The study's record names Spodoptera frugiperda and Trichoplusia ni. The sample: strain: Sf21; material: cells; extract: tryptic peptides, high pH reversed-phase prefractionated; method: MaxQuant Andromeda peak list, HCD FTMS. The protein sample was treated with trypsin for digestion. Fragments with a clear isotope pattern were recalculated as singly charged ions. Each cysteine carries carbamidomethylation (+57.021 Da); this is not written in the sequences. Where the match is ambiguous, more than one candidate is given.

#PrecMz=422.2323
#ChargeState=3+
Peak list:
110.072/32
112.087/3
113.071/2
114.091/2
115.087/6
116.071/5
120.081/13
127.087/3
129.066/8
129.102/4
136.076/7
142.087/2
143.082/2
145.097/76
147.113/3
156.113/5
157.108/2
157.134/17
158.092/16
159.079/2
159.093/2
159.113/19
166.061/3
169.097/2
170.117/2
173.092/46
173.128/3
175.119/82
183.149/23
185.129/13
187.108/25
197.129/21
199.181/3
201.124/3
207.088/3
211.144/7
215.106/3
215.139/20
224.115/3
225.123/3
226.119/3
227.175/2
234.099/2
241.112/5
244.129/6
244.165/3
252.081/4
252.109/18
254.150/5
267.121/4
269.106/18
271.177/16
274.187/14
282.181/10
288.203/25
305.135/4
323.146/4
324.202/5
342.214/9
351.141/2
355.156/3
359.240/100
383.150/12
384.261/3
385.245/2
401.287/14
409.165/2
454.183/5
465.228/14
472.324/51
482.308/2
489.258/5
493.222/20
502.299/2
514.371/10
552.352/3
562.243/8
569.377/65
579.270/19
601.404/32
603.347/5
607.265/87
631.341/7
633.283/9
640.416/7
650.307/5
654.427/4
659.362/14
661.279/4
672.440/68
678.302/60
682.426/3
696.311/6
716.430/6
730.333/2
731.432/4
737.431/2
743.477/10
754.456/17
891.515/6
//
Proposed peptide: EIMHNAPIALR (confidence 99%)
Mods: none | Calculated mass: 1263.6758 Da | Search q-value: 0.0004 | Neutral mass: 1263.675 Da
Peak assignments:
m/z 110.072: immonium H
m/z 112.087: immonium R-NH3
m/z 157.108: y1-H2O
m/z 157.134: IA-CO internal
m/z 158.092: y1-NH3
m/z 169.097: AP internal
m/z 175.119: y1
m/z 183.149: PI-CO internal
m/z 185.129: IA internal
m/z 211.144: PI internal
m/z 215.139: a2
m/z 224.115: HN-CO internal
m/z 225.123: b2-H2O
m/z 241.112: MH-CO internal
m/z 252.109: HN internal
m/z 269.106: MH internal
m/z 271.177: y2-NH3
m/z 282.181: API internal
m/z 288.203: y2
m/z 323.146: HNA internal
m/z 342.214: y3-NH3
m/z 359.240: y3
m/z 383.150: MHN internal
m/z 454.183: MHNA internal
m/z 472.324: y4
m/z 493.222: b4-H2O
m/z 552.352: y5-NH3
m/z 569.377: y5
m/z 607.265: b5-H2O
m/z 640.416: y6
m/z 678.302: b6-H2O
m/z 696.311: b6
m/z 737.431: y7-NH3
m/z 754.456: y7
m/z 891.515: y8